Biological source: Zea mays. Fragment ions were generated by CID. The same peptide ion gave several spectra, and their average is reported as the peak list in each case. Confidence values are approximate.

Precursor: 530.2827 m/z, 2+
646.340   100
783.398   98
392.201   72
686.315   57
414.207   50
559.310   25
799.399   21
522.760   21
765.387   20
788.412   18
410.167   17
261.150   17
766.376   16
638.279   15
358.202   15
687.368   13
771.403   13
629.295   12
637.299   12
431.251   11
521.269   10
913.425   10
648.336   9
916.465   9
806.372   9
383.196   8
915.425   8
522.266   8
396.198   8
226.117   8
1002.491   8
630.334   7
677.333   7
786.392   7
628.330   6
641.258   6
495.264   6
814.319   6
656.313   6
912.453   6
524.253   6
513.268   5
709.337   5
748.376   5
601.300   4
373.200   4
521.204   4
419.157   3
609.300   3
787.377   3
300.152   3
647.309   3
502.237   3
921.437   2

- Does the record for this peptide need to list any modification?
  No, none.

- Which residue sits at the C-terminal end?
  Lysine [K].

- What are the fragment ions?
  y2+ at 261.15, y8-H2O++ at 383.20, y8++ at 392.20, b3-H2O+ at 396.20, b3+ at 414.21, y4+ at 431.25, precursor-H2O++ at 521.27, y6+ at 559.31, a6+ at 601.30, y7-H2O+ at 628.33, b6+ at 629.30, y7+ at 646.34, b7+ at 686.32, y8-H2O+ at 765.39, y8-NH3+ at 766.38, a8+ at 771.40, y8+ at 783.40, b8+ at 799.40, b9+ at 913.43

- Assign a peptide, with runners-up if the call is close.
  YIHSGAGINK
Confidence: very strong

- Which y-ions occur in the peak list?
  y2, y4, y6, y7 and y8.

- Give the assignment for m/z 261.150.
  m/z 261.150 is due to y2+, that is, the last 2 residues (NK), charge 1+.

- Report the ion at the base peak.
  The peak at m/z 646.340 belongs to y7+, i.e. the last 7 residues (SGAGINK), charge 1+.

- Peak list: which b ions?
  b3, b6, b7, b8 and b9.